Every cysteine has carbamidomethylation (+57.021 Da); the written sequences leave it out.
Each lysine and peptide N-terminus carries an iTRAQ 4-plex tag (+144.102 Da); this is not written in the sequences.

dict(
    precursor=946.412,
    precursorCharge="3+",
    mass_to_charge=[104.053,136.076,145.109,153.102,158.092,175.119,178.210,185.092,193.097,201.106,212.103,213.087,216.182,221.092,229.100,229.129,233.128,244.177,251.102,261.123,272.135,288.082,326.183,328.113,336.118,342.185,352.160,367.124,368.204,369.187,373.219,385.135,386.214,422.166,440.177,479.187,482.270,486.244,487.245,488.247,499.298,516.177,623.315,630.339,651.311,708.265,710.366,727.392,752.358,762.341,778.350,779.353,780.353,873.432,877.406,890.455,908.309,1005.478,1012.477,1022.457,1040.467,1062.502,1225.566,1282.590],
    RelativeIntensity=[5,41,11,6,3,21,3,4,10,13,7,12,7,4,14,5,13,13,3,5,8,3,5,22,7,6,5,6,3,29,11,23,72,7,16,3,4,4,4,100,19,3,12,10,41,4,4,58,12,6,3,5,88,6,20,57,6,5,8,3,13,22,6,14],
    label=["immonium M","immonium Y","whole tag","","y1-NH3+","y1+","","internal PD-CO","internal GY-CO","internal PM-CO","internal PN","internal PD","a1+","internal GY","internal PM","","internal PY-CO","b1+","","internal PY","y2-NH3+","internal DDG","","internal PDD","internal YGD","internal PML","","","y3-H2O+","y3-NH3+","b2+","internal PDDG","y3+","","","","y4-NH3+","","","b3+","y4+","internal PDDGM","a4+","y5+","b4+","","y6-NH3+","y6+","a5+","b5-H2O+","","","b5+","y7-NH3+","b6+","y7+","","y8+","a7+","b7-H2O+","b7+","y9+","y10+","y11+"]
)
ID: VEDYEPYPDDGMGYGDYPMLPNR - 0.99
Formula: C123[13C]3H177N28[15N]O42S2
Theoretical neutral mass: 2836.2118 Da
Share of listed intensity explained: 91%
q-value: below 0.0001

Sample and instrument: The sample analysed here came from Mus musculus. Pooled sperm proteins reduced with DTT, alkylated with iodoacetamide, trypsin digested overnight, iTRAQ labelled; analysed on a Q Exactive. Recorded for this sample: material: sperm; itraq mix: Cmtm4 knockout and wild type. Protease for the digest: trypsin. Acquired on Q Exactive.